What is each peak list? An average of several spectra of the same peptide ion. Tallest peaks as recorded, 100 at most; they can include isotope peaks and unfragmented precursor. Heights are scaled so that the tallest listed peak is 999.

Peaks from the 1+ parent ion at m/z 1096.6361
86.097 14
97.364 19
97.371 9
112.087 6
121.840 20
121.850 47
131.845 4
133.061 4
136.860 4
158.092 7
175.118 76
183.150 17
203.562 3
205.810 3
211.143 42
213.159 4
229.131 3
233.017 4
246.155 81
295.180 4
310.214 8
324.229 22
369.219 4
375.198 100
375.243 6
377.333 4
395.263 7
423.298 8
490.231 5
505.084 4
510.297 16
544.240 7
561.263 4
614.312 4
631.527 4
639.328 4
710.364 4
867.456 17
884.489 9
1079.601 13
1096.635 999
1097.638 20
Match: LVPIIADEAR
Confidence in the match: very high
Modified residues: none; Theoretical neutral mass: 1095.6288 Da; Explained intensity: 90%; Protein: Pyruvate dehydrogenase E1 component (aceE, P0AFG8); Residues: 516-525; Organism: Escherichia coli; Order not shown by the fragments: L1-V2
Labelled peaks: 86.10 is Imm-L/I, 112.09 is Imm-R-NH3, 175.12 is y1, 183.15 is internal-PI-CO, 211.14 is internal-PI, 213.16 is b2, 246.16 is y2, 310.21 is b3, 324.23 is internal-PII, 375.20 is y3, 395.26 is internal-PIIA, 423.30 is b4, 490.23 is y4, 510.30 is internal-PIIAD, 544.24 is y5-NH3, 561.26 is y5, 639.33 is internal-PIIADE, 867.46 is y8-NH3, 884.49 is y8, 1079.60 is precursor-NH3, 1096.64 is precursor, 1097.64 is precursor 13C

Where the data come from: Material from Escherichia coli was analysed. The peptide ions were fragmented by HCD.